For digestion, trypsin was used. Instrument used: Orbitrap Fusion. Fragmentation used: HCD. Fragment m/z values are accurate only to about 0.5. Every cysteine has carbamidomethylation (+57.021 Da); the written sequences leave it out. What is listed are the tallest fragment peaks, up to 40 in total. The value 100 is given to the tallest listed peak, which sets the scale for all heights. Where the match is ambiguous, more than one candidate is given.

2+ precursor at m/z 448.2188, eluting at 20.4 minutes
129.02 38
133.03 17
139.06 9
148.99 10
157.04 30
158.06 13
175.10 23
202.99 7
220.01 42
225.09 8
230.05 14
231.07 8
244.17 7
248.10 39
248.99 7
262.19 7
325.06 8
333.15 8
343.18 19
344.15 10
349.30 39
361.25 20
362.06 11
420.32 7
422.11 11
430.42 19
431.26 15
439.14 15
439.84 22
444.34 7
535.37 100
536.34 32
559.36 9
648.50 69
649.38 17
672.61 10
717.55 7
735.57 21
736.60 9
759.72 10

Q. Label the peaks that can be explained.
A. 175.10 -> y1, 244.17 -> y2-H2O, 248.10 -> b2, 262.19 -> y2, 325.06 -> y6++, 333.15 -> a3, 343.18 -> b3-H2O, 349.30 -> y3, 361.25 -> b3, 420.32 -> a4, 535.37 -> y5, 536.34 -> y5 M+1, 648.50 -> y6, 649.38 -> y6 M+1, 717.55 -> y7-H2O, 735.57 -> y7, 736.60 -> y7 M+1

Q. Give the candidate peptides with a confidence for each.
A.
1. CSLSVSSR: confident

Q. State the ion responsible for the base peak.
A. The peak at m/z 535.37 belongs to y5, i.e. the last 5 residues (SVSSR), charge 1+.

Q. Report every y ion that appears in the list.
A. y1, y2, y3, y5, y6 and y7.

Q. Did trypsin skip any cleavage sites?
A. Zero missed sites.

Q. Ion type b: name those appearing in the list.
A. b2 and b3.